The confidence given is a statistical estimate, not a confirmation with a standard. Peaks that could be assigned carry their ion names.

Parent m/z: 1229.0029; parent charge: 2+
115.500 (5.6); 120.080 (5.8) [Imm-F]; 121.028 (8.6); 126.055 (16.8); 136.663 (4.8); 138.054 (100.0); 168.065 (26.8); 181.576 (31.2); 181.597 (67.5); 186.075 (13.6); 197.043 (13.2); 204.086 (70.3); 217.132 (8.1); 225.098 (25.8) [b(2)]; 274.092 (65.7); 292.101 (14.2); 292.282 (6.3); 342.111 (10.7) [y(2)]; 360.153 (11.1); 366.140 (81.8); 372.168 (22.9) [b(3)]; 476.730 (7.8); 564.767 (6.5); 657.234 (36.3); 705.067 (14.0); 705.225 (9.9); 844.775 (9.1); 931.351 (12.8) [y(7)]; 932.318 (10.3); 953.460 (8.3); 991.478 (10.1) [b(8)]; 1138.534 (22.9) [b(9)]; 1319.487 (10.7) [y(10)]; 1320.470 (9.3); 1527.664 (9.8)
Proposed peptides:
1) SHFFPFDLFPMC[Carbamidomethyl]PFGC[Carbamidomethyl]QC[Carbamidomethyl]Y 85%
2) other 15%
Modifications: carbamidomethylation on C12, carbamidomethylation on C16 and carbamidomethylation on C18 | Elemental formula: C115H149N25O28S4 | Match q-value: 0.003 | Peptide ends: one end was not made by the enzyme

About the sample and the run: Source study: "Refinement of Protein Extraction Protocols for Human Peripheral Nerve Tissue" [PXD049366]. Source organism: Homo sapiens. Proteins were subjected to digestion with trypsin. Fragmentation by HCD; spectra measured on Orbitrap Eclipse.